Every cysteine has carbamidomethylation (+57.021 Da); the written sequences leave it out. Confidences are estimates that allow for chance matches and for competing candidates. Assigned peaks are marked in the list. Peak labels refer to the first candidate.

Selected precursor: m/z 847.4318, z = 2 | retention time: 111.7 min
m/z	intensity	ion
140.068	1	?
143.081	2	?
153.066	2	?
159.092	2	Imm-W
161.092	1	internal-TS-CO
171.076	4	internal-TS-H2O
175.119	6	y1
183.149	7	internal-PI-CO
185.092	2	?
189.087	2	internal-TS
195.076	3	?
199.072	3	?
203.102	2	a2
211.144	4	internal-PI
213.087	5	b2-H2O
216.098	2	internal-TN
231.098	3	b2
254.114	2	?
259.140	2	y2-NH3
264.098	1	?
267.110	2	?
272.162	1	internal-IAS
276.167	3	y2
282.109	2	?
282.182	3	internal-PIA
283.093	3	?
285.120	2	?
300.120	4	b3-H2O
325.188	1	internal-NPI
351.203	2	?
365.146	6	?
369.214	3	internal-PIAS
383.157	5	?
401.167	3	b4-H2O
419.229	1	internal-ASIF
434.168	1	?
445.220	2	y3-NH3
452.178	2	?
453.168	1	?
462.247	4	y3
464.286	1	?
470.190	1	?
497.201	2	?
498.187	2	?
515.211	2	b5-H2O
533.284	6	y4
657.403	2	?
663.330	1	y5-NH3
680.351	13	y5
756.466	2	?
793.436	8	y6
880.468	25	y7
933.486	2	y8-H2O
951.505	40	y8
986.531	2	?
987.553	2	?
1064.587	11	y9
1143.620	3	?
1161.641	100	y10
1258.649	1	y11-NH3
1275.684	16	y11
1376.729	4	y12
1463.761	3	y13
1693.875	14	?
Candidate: ETSTNPIASIFAWTR
Probability: 99%
Mods: none
Theoretical neutral mass: 1692.8471 Da
Share of listed intensity explained: 80%
Bond coverage: 13 of 14
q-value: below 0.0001
Observed mass: 1692.849 Da
Residues the ladder does not order: E1-T2

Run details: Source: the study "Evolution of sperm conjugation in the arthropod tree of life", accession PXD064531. Conditions of this sample: organism: Cuerna striata; material: spermatostyles (pooled from several males); extract: SDS-PAGE gel slice, in-gel tryptic digest; fraction: gel slice 2. Proteolysis: trypsin. Instrument = Orbitrap Fusion Lumos.